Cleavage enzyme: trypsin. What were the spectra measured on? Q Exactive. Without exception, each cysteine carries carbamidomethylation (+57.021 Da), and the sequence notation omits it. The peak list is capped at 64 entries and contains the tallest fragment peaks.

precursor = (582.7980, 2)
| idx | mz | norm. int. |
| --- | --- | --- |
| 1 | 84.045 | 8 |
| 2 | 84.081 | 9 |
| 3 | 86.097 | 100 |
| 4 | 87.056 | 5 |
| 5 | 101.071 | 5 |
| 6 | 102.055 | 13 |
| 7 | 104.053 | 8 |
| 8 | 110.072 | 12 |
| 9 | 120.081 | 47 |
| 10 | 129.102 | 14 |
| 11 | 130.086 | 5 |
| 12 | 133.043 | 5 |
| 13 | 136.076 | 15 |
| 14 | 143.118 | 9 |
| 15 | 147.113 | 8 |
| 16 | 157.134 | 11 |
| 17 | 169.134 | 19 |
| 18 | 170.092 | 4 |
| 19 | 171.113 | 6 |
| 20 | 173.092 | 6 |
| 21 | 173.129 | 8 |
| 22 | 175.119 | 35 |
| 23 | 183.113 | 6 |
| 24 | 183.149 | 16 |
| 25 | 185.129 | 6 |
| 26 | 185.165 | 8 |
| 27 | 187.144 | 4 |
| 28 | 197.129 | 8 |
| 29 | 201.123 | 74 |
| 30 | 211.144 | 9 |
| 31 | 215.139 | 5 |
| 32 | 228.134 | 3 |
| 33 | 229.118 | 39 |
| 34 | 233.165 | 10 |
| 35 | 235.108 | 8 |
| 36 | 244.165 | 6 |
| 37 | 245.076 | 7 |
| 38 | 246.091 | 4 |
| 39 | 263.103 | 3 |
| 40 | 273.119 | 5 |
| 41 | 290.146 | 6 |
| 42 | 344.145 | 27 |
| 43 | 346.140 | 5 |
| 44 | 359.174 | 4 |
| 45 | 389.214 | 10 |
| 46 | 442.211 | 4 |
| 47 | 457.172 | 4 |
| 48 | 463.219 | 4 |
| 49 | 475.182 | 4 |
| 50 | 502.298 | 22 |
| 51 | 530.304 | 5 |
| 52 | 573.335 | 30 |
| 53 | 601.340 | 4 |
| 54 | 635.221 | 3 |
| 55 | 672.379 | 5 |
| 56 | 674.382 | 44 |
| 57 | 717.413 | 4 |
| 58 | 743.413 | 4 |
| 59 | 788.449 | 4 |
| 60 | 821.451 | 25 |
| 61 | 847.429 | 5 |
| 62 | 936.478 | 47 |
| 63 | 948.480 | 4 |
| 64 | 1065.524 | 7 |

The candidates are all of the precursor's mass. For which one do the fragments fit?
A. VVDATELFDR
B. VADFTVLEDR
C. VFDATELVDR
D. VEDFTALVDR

Answer: D
Matched ions (b and y): 3 for A, 4 for B, 5 for C and 11 for D.

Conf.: near certain, 99%
Ion assignments: imm. E-H2O (84.045) | imm. L/I (86.097) | imm. E (102.055) | imm. F (120.081) | internal-AL-CO (157.134) | internal-TA (173.092) | y1 (175.119) | internal-AL (185.129) | a2 (201.123) | b2 (229.118) | internal-DF-CO (235.108) | internal-ED (245.076) | internal-DF (263.103) | y2-NH3 (273.119) | y2 (290.146) | b3 (344.145) | y3 (389.214) | y4 (502.298) | y5 (573.335) | y6 (674.382) | y7 (821.451) | y8 (936.478) | y9 (1065.524)